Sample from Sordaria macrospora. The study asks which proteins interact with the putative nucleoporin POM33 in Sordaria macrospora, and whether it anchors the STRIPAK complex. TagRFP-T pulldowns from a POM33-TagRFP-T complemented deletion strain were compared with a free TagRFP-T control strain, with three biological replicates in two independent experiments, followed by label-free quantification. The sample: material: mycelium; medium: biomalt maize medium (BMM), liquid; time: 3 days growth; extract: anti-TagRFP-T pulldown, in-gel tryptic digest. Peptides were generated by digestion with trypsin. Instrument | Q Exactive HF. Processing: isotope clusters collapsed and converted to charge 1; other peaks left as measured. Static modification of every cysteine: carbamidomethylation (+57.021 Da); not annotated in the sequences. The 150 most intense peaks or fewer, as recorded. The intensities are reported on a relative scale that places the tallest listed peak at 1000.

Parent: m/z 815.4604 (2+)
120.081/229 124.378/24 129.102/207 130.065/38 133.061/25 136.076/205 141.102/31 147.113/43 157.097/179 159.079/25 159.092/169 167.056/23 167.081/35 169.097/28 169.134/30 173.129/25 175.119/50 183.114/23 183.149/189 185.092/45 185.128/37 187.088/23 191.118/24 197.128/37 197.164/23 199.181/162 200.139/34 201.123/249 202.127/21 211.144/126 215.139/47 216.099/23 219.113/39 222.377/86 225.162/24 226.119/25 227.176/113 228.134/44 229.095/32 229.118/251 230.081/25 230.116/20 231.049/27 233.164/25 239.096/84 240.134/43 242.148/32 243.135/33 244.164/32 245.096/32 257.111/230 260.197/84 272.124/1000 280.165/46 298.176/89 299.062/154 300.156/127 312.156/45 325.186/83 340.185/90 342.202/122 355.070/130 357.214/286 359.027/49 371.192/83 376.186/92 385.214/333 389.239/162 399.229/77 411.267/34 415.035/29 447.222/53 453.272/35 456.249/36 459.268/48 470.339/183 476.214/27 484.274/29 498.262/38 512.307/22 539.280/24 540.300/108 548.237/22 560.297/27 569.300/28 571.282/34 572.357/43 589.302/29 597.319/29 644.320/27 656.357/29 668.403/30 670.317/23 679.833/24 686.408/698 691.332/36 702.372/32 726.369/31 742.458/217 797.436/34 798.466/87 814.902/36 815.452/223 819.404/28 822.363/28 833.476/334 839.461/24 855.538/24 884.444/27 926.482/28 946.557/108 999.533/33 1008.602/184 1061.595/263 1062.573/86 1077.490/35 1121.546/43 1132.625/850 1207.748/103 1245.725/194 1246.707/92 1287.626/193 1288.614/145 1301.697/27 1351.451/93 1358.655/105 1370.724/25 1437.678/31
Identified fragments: y1 at 147.113 | y3 at 389.239 | y6 at 686.408 | y7 at 833.476 | y8 at 946.557 | y9 at 1061.595 | y10 at 1132.625 | y11 at 1245.725 | b2 at 157.097 | b3 at 272.124 | b4 at 385.214 | b8 at 797.436 | y6-H2O at 668.403 | a2 at 129.102 | a4 at 357.214 | internal-PS-H2O at 167.081 | internal-SI-CO at 173.129 | internal-SI-H2O at 183.114 | internal-PS at 185.092 | internal-IA at 185.128 | internal-LI-CO at 199.181 | internal-SI at 201.123 | internal-LE-CO at 215.139 | internal-LI at 227.176 | internal-DL at 229.118 | internal-LE at 243.135 | internal-PSI-H2O at 280.165 | internal-PSI at 298.176 | internal-IAD at 300.156 | internal-DLI at 342.202 | internal-DIF at 376.186 | internal-ADIF at 447.222 | internal-PSILE at 540.300 | imm F at 120.081 | internal-SI isotope at 202.127
Best match: GVDLIADIFPSILEK (confidence 0.50); else GVDLIADLFPSILEK (confidence 0.50)
Observed mass: 1628.906 Da